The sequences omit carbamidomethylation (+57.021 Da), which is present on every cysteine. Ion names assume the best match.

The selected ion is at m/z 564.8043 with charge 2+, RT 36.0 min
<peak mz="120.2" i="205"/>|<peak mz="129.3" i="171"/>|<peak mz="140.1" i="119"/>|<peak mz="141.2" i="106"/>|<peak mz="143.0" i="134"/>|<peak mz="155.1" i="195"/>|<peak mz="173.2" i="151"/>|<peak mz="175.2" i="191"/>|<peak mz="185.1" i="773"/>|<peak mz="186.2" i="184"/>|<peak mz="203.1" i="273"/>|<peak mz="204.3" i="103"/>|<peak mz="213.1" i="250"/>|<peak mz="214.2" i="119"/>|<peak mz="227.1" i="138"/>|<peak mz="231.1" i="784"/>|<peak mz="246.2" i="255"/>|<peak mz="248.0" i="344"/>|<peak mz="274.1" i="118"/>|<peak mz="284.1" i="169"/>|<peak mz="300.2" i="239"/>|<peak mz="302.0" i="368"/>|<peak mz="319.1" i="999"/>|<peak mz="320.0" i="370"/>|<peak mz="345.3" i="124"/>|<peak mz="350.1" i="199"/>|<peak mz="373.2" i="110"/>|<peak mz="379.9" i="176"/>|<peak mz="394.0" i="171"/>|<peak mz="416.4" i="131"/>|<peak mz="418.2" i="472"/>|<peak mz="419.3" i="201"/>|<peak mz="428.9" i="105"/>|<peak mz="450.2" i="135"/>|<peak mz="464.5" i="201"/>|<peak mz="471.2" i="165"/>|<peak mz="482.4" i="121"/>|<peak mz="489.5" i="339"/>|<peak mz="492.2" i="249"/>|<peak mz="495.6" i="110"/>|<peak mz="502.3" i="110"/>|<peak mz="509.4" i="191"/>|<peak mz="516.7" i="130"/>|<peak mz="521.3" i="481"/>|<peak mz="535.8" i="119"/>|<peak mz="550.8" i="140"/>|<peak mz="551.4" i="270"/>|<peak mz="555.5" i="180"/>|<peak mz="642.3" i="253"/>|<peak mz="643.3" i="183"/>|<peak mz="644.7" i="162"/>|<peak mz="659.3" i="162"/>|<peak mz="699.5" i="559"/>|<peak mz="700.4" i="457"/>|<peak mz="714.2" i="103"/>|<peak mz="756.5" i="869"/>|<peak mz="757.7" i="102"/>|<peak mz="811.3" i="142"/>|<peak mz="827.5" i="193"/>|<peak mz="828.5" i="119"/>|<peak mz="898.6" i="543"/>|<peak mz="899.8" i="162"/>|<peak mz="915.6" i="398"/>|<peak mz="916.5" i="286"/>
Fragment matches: 175.2 y(1), 418.2 y(4), 489.5 y(5), 699.5 y(7), 756.5 y(8), 827.5 y(9), 898.6 y(10), 231.1 b(2), 373.2 b(4), 213.1 b(2)-H2O, 284.1 b(3)-H2O, 203.1 a(2), 274.1 a(3), 345.3 a(4), 302.0 b(3) or y(6)^2, 828.5 y(9) 13C, 899.8 y(10) 13C
Proposed peptide: TEAAGPLAGVSR (very strong)
PTMs: none | Intensity explained: 35% | Cleavages seen: 7 of 11 | Precursor neutral mass: 1127.594 Da | Order not fixed by the main ion series: T1-E2, P6-L7, G9-S11

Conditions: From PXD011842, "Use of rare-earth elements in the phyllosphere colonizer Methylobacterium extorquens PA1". Sample origin: Methylorubrum extorquens PA1. The sample: strain: PA1; material: bacterial cells. Cleavage enzyme: trypsin. Spectra from Orbitrap Fusion, fragmentation method HCD. The fragment scans are low resolution (about ±0.5 m/z).